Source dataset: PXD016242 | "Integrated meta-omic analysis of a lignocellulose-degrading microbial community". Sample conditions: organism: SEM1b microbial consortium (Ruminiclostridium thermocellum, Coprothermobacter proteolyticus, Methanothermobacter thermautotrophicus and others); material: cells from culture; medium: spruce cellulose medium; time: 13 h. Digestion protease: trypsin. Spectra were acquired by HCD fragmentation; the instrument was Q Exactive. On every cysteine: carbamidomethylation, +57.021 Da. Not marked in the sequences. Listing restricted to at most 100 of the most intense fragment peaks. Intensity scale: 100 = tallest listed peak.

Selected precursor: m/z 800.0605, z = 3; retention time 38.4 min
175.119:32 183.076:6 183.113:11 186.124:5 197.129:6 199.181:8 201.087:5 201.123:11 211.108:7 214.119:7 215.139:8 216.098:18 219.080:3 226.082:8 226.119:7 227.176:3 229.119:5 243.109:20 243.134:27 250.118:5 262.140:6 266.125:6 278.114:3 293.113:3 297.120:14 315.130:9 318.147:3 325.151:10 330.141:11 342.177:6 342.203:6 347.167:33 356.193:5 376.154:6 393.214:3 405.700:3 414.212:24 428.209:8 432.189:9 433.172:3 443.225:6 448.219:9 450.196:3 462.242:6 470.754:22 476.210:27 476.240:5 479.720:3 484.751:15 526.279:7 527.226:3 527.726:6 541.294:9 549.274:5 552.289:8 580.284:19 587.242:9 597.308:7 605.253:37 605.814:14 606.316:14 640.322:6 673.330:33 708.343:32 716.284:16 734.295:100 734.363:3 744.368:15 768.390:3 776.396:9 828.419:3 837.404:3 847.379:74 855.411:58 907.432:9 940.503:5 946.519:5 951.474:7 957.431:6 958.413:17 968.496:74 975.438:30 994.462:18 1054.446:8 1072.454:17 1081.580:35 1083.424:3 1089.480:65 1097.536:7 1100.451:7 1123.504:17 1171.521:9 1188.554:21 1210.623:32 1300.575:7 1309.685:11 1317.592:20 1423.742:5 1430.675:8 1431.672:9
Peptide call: SQNLHQFIIEVNQLEEEGDR
Confidence in the match: very high, 99%
Next best: none
Theoretical neutral mass: 2397.1561 Da | Backbone bonds with an ion: 17 of 19 | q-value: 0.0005 | Taxon: Acetivibrio thermocellus | Precursor neutral mass: 2397.160 Da
Marked peaks: 734.295 [y6] | 968.496 [b8] | 847.379 [y7] | 1089.480 [y9] | 855.411 [b7] | 605.253 [y5] | 1081.580 [b9] | 347.167 [y3] | 1210.623 [b10] | 708.343 [b6] | 175.119 [y1] | 975.438 [y8] | 243.134 [int. IE] | 476.210 [y4] | 1188.554 [y10] | 243.109 [int. QN] | 1317.592 [y11] | 580.284 [b5] | 216.098 [b2] | 1072.454 [y9-NH3] | 958.413 [y8-NH3] | 716.284 [y6-H2O] | 484.751 [b8^2] | 606.316 [b10^2 isotope] | 605.814 [b10^2] | 201.123 [int. EV-CO] | 330.141 [b3] | 1309.685 [b11] | 1171.521 [y10-NH3] | 776.396 [b13^2] | 587.242 [y5-H2O] | 541.294 [b9^2] | 1431.672 [y12 isotope] | 428.209 [b7^2] | 199.181 [int. II-CO] | 552.289 [a5] | 1430.675 [y12] | 215.139 [int. IE-CO] | 1300.575 [y11-NH3] | 951.474 [b8-NH3] | 211.108 [int. EV-H2O] | 526.279 [int. LHQF] | 214.119 [int. VN] | 443.225 [b4] | 342.177 [int. VNQ] | 957.431 [y8-H2O] | 266.125 [int. HQ] | 342.203 [int. IEV] | 186.124 [int. VN-CO] | 356.193 [int. QNL] | 229.119 [int. EV] | 1423.742 [b12] | 940.503 [a8] | 476.240 [b8-NH3^2] | 837.404 [b7-H2O] | 227.176 [int. II]